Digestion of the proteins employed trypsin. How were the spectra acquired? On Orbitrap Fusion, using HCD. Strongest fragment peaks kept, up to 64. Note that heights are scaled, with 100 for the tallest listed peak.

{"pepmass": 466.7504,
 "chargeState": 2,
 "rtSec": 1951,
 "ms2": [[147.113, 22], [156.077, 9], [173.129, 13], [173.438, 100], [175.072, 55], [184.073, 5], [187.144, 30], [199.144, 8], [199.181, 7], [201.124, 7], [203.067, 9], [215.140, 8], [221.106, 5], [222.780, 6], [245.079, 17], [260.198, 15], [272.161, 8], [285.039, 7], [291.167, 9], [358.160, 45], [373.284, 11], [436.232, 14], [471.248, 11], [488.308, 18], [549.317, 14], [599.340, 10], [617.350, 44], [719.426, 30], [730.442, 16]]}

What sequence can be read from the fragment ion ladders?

The neutral mass is 931.486 Da for the 2+ precursor at m/z 466.7504.

With water plus a proton (19.018) as the starting point, the y ladder from the C-terminus reads:
y1 147.113: +128.095 = K
y2 260.198: +113.085 = L/I
y3 373.284: +113.086 = L/I
y4 488.308: +115.024 = D
y5 617.350: +129.042 = E
y6 730.442: +113.092 = L/I
Going from the last y ion to the whole peptide (MH+): 202.05 = a gap that fits D + S (order open)

These steps get as far as <202.05>LEDLLK, leaving the gaps open. L stands for leucine or isoleucine, which have the same mass.

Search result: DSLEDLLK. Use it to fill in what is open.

202.05 = DS (calculated 202.059)
Total: 931.486 Da calculated, 931.486 Da from the precursor.

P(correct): 0.99
Peaks accounted for: {"y1": 147.113, "a2": 175.072, "b2": 203.067, "y2": 260.198, "int LED": 358.160, "y3": 373.284, "int LEDL": 471.248, "y4": 488.308, "y5-H2O": 599.340, "y5": 617.350, "y6": 730.442}
Further peaks fit a co-eluting peptide: TLGLIGFGR (2+, m/z 467.28): b2 215.140, b3 272.161, y4 436.232, y5 549.317, y7 719.426